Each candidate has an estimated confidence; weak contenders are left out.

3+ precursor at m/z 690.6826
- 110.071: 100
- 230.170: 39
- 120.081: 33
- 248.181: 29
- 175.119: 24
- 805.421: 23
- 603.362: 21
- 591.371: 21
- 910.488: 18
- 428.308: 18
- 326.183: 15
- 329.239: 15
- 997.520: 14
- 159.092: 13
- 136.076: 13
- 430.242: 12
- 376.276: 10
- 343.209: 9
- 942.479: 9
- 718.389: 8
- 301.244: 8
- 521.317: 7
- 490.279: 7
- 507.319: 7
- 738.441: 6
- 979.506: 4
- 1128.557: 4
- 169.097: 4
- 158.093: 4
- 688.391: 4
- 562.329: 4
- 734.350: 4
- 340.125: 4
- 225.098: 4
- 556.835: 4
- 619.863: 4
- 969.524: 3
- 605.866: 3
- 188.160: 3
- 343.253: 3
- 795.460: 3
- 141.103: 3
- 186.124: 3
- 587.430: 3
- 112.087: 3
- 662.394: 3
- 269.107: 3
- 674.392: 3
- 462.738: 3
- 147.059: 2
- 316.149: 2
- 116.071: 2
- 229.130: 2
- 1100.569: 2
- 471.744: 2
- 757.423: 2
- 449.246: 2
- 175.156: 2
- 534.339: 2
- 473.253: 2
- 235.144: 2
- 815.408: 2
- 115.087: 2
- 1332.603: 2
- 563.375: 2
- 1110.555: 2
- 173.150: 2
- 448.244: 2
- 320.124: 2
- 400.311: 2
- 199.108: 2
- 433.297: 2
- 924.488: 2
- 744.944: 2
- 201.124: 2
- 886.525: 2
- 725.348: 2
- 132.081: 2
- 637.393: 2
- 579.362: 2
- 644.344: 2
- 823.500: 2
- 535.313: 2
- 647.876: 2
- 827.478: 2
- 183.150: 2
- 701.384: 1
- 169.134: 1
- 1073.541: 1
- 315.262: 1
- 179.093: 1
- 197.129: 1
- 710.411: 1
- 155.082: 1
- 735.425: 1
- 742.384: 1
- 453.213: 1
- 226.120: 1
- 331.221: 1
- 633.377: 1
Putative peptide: (tmt)-VVYFGDSMHSDIFPAR
Assignment confidence: firm, 99%
Modifications: a TMT 6/10/11-plex tag on the N-terminus; Formula: C92[13C]4H141N22[15N]O26S; Calculated mass: 2069.0243 Da; Backbone bonds with an ion: 14 of 15; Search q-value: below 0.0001; Protein: 5'-nucleotidase domain-containing protein 1 (NT5DC1, Q5TFE4); Neutral mass: 2069.026 Da
Annotation:
  110.071 imm. H
  112.087 imm. R-NH3
  120.081 imm. F
  136.076 imm. Y
  141.103 PA-CO internal
  158.093 y1-NH3
  169.097 PA internal
  175.119 y1
  225.098 HS internal
  229.130 y2-NH3
  230.170 cleaved tag
  269.107 MH internal
  301.244 a1
  316.149 SDI internal
  320.124 FGD internal
  326.183 y3-NH3
  329.239 b1
  340.125 HSD internal
  343.209 y3
  400.311 a2
  428.308 b2
  453.213 HSDI internal
  462.738 y8-H2O++
  471.744 y8++
  473.253 y4-NH3
  490.279 y4
  563.375 a3
  591.371 b3
  603.362 y5
  718.389 y6
  734.350 b11++
  738.441 b4
  795.460 b5
  805.421 y7
  910.488 b6
  942.479 y8
  969.524 a7
  979.506 b7-H2O
  997.520 b7
  1100.569 a8
  1110.555 b8-H2O
  1128.557 b8
  1332.603 y12

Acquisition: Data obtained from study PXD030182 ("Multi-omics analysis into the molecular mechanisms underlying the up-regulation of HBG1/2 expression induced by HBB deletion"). Sample organism: Homo sapiens. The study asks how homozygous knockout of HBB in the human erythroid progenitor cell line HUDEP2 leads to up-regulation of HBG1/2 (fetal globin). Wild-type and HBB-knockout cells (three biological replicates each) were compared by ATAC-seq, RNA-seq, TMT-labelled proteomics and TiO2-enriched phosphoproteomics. FASP trypsin digestion, 6-plex TMT labelling, HPLC peptide fractionation, TiO2 phosphopeptide enrichment; nano-LC (EASY-nLC 1000) C18 gradient with formic acid/acetonitrile, Orbitrap Exploris 480, DDA top-15 HCD. The sample: strain: HUDEP2; material: cells; mixed conditions: wild type and HBB knockout. The proteins had been digested by trypsin. The peptide ions were fragmented by HCD.